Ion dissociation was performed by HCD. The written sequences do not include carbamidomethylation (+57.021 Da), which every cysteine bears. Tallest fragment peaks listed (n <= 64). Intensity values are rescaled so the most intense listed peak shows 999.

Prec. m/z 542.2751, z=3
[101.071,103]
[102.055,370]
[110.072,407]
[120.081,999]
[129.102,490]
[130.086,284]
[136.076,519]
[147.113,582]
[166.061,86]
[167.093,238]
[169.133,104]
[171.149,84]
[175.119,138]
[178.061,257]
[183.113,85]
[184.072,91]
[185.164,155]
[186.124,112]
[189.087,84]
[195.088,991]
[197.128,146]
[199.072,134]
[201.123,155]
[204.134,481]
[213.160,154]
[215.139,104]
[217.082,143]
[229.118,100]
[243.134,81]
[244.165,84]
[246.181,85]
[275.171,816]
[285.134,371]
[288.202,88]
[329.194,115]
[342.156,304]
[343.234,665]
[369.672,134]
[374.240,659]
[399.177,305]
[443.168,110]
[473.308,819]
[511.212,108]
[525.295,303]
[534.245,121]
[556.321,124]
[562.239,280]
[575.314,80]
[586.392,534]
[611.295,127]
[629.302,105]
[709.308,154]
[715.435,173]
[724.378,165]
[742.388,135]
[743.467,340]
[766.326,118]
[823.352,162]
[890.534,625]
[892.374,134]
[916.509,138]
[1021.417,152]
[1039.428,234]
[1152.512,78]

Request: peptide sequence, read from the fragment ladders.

In neutral form, the 3+ precursor at m/z 542.2751 has a mass of 1623.803 Da.

From a start of water plus a proton (19.018), the y ions read from the C-terminal end:
y1 147.113: +128.095 = K
y2 204.134: +57.021 = G
y3 275.171: +71.037 = A
y4 374.240: +99.069 = V
y5 473.308: +99.068 = V
y6 586.392: +113.084 = L/I
y7 715.435: +129.043 = E
y? 916.509: +201.074 = a gap (could be N + S, in either order)
From: last y ion; to: whole peptide (MH+); difference: 708.30 = an unassigned stretch

Starting from a proton (1.007), the b series reads from the N-terminus:
b2 285.134: +284.127 = a gap (could be F + H, in either order)
b3 399.177: +114.043 = N
b4 562.239: +163.062 = Y
b5 709.308: +147.069 = F
b6 766.326: +57.018 = G
b7 823.352: +57.026 = G
b9 1039.428: +216.076 = a gap (could be D + T, or E + S, in either order)
b10 1152.512: +113.084 = L/I

Across the two ladders, b 823.352 to the complement of y 715.435: 87.03 = S

These singly charged ions give only part of the sequence: (284.127 Da)NYFGGSELVVAGK. Leu and Ile weigh the same, so both are written L.

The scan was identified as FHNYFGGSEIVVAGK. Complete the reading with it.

284.127 = FH (calculated 284.127)
Whole peptide: calculated 1623.805 Da, measured 1623.803.

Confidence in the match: near certain
Fragment annotation:
m/z 102.055: E immonium
m/z 110.072: H immonium
m/z 120.081: F immonium
m/z 129.102: y1-H2O
m/z 130.086: y1-NH3
m/z 136.076: Y immonium
m/z 147.113: y1
m/z 185.164: internal IV-CO
m/z 186.124: y2-H2O
m/z 189.087: internal SE-CO
m/z 199.072: internal SE-H2O
m/z 204.134: y2
m/z 213.160: internal IV
m/z 215.139: internal EI-CO
m/z 217.082: internal SE
m/z 243.134: internal EI
m/z 275.171: y3
m/z 285.134: b2
m/z 374.240: y4
m/z 399.177: b3
m/z 473.308: y5
m/z 511.212: b9-H2O++
m/z 534.245: a4
m/z 562.239: b4
m/z 586.392: y6
m/z 709.308: b5
m/z 715.435: y7
m/z 766.326: b6
m/z 823.352: b7
m/z 892.374: b8-H2O
m/z 916.509: y10
m/z 1021.417: b9-H2O
m/z 1039.428: b9
m/z 1152.512: b10